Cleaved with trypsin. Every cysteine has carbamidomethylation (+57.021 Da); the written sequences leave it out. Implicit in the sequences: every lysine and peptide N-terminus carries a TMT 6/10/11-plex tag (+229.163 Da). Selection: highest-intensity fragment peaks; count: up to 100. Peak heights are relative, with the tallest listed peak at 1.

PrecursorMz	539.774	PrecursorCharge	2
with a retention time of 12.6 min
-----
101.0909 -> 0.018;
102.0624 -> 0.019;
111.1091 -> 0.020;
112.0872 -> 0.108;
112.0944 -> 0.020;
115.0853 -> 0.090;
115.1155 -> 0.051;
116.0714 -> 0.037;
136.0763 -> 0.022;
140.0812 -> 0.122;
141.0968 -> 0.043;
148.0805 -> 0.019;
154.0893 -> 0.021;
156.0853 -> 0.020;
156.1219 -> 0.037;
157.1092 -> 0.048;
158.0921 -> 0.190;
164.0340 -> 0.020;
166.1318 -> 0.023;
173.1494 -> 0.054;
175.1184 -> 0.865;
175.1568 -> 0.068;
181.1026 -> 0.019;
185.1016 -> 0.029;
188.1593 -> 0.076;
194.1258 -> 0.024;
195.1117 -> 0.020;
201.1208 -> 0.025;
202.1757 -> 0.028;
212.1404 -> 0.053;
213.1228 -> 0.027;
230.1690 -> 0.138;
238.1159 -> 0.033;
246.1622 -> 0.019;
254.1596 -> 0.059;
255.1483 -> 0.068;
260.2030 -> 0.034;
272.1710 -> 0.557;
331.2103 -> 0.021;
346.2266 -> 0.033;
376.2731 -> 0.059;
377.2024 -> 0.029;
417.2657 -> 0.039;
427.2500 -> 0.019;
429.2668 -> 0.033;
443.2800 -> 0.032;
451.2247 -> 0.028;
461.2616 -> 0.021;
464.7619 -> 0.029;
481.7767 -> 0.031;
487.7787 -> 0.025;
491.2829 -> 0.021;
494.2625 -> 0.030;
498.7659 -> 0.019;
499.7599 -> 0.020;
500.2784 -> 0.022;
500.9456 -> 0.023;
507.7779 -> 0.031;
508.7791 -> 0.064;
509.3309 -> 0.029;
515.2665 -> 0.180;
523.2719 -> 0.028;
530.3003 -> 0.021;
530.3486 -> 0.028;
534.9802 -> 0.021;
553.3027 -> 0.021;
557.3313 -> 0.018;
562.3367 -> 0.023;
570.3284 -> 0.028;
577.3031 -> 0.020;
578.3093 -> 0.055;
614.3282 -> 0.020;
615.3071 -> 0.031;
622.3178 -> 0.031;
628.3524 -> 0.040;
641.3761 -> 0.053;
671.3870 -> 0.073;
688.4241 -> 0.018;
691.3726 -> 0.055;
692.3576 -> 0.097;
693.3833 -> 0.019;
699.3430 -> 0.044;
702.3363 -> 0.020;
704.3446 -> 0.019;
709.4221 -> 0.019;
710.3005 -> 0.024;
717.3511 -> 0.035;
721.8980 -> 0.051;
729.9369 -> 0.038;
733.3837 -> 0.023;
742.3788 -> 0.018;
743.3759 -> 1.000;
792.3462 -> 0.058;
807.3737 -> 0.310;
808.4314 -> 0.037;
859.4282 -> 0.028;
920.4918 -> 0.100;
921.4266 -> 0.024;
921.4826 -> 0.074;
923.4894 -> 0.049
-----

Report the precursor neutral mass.
1077.533 Da, from (m/z − 1.00728) × 2.

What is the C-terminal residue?
Arginine [R].

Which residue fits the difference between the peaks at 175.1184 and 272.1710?
Observed 97.0526, residue mass 97.0528, matched to proline (P).

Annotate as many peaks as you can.
175.1184 y1 +R | 272.1710 y2 +P | 500.2784 y4 +ID | 615.3071 y5 +D | 702.3363 y6 +S | 377.2024 b1 +M(ox) | 692.3576 b4 +SDI | 807.3737 b5 +D | 157.1092 y1-H2O | 158.0921 y1-NH3 | 254.1596 y2-H2O | 255.1483 y2-NH3 | 515.2665 b3-CH4SO | 628.3524 b4-CH4SO | 743.3759 b5-CH4SO | 112.0872 imm R-NH3 | 230.1690 tag ion

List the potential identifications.
M(ox)SDIDPR (confidence 99%)